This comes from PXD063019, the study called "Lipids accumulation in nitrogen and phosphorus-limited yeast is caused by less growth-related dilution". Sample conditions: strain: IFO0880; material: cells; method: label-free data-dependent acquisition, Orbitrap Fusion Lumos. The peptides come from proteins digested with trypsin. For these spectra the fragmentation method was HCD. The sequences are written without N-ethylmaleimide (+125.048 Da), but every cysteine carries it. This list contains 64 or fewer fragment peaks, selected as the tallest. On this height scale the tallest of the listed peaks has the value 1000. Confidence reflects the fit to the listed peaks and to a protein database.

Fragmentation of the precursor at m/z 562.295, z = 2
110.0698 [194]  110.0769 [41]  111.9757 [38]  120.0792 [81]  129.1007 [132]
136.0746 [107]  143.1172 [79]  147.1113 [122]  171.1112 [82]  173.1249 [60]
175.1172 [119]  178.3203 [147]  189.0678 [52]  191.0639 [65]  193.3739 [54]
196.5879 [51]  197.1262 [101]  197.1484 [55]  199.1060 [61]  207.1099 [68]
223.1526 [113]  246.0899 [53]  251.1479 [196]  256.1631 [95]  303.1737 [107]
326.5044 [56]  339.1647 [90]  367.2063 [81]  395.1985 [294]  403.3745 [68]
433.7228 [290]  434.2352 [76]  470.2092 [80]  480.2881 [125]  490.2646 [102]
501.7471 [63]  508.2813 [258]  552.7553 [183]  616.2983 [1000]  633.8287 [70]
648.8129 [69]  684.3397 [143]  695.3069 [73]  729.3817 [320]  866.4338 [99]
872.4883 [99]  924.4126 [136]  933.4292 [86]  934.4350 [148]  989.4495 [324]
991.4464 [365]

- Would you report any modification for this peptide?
  Modifications to report: none.

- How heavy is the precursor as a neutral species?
  1122.575 Da. Working: subtract the proton mass 1.00728 from the m/z, then multiply by 2.

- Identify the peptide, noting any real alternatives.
  SGIHLPSEQR [99%]

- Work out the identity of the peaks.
  110.0698 (Imm-H); 175.1172 (y1); 303.1737 (y2); 367.2063 (a4); 395.1985 (b4); 433.7228 (y7(2+)); 480.2881 (a5); 490.2646 (y8(2+)); 508.2813 (b5); 616.2983 (y5); 729.3817 (y6); 866.4338 (y7)

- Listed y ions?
  y1, y2, y5, y6, y7 and y8.

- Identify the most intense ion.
  The signal at m/z 616.2983 is annotated y5: the last 5 residues (PSEQR), charge 1+.

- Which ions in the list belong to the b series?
  b4 and b5.